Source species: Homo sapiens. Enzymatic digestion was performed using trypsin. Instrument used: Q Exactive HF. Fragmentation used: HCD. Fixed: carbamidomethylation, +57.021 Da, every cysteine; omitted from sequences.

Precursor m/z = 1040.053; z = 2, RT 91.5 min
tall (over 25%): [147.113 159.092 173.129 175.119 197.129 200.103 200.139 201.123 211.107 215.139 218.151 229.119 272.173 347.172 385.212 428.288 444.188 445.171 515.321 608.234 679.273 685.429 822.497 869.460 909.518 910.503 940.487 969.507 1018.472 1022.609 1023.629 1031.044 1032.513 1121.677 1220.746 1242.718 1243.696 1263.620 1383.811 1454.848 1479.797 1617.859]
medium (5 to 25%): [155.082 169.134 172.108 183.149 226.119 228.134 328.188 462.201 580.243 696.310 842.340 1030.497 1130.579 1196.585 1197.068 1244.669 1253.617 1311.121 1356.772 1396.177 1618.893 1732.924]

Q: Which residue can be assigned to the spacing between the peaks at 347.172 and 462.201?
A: The observed gap, 115.029, agrees with the residue mass of aspartate (D), 115.027.

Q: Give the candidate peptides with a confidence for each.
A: QAFDYAYVVLSHAVSPIAK
Probability correct: 0.99

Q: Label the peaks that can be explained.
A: y1 147.11 | y2 218.15 | y4 428.29 | y5 515.32 | y7 685.43 | y8 822.50 | y9 909.52 | y10 1022.61 | y11 1121.68 | y12 1220.75 | y13 1383.81 | y14 1454.85 | y16 1732.92 | b2 200.10 | b3 347.17 | b4 462.20 | b6 696.31 | y2-H2O 200.14 | y2-NH3 201.12 | b4-H2O 444.19 | b4-NH3 445.17 | b5-NH3 608.23 | b6-NH3 679.27 | b7-NH3 842.34 | a2 172.11 | precursor-H2O++ 1031.04

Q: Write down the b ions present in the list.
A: b2, b3, b4 and b6.